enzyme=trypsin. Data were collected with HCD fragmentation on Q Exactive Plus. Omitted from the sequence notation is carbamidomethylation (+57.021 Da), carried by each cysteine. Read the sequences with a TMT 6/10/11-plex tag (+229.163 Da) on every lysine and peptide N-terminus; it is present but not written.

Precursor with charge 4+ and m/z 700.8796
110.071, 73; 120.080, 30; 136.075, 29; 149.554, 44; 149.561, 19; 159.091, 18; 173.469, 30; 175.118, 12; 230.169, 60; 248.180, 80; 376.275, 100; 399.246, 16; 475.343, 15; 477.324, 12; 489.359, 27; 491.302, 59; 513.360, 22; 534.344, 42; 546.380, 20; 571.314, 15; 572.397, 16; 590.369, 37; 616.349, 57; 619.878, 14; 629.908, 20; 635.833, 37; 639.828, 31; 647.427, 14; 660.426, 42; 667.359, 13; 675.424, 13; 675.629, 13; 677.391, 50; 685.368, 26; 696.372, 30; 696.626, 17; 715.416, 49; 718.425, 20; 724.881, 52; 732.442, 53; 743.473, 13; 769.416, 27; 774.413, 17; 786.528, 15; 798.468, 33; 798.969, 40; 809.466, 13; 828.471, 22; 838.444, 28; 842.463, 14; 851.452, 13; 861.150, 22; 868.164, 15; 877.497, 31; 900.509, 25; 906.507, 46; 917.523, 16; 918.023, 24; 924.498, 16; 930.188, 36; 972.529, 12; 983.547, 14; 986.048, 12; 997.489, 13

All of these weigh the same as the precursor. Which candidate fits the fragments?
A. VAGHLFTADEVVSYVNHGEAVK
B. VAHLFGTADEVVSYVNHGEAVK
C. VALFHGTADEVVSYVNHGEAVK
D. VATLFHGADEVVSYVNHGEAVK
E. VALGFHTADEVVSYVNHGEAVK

The answer is C. Match counts for b and y ions: 9 for A, 10 for B, 12 for C, 9 for D and 10 for E.

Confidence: 0.99
Peak assignments: H immonium 110.07; F immonium 120.08; Y immonium 136.08; intact tag 230.17; y1 376.28; b5++ 399.25; y2 475.34; b3 513.36; y3 546.38; b9++ 571.31; b10++ 635.83; b4 660.43; y4 675.42; b11++ 685.37; prec-H2O++++ 696.37; prec-NH3++++ 696.63; y5-NH3 715.42; y5 732.44; b13-H2O++ 769.42; y7 983.55